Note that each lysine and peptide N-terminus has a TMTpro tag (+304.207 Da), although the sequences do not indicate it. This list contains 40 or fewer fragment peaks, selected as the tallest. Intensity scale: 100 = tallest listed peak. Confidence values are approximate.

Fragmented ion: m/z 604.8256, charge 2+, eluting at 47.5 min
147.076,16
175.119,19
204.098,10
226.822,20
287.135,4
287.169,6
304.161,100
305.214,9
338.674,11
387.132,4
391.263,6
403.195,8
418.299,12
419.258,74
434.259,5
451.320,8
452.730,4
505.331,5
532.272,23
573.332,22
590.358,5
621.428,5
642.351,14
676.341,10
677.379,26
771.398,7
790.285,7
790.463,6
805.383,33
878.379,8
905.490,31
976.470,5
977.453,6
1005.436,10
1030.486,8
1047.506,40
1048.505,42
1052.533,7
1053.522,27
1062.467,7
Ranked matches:
- LSGDLDER, 99%
Mods: only the fixed ones
Molecular formula: C44[13C]7H86N12[15N]2O19
Theoretical neutral mass: 1207.6369 Da
Share of listed intensity explained: 35%
Bond coverage: 6 of 7
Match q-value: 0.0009
Protein: Uncharacterized protein (Bd0434, Q6MQN0)
Residues: 135-142
Organism: Bdellovibrio bacteriovorus
Neutral mass: 1207.637 Da
Order not shown by the fragments: G3-D4
Peaks accounted for:
147.076,16 = ?
175.119,19 = y1
204.098,10 = ?
226.822,20 = ?
287.135,4 = y2-NH3
287.169,6 = ?
304.161,100 = y2
305.214,9 = cleaved tag
338.674,11 = ?
387.132,4 = ?
391.263,6 = ?
403.195,8 = ?
418.299,12 = b1
419.258,74 = ?
434.259,5 = ?
451.320,8 = ?
452.730,4 = ?
505.331,5 = b2
532.272,23 = y4
573.332,22 = ?
590.358,5 = ?
621.428,5 = ?
642.351,14 = ?
676.341,10 = ?
677.379,26 = b4
771.398,7 = ?
790.285,7 = ?
790.463,6 = b5
805.383,33 = ?
878.379,8 = ?
905.490,31 = b6
976.470,5 = ?
977.453,6 = ?
1005.436,10 = ?
1030.486,8 = ?
1047.506,40 = ?
1048.505,42 = ?
1052.533,7 = ?
1053.522,27 = ?
1062.467,7 = ?

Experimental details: The biological source of the sample is Bdellovibrio bacteriovorus HD100. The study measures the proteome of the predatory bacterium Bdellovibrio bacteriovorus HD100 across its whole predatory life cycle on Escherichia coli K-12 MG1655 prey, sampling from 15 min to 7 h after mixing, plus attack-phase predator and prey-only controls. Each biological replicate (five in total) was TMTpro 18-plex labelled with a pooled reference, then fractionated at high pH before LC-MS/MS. Experimental condition: strain: HD100 and K-12 MG1655; material: cell pellet; genotype: wild type; medium: Ca/HEPES buffer. The digesting enzyme was trypsin. Data were collected on Orbitrap Fusion Lumos.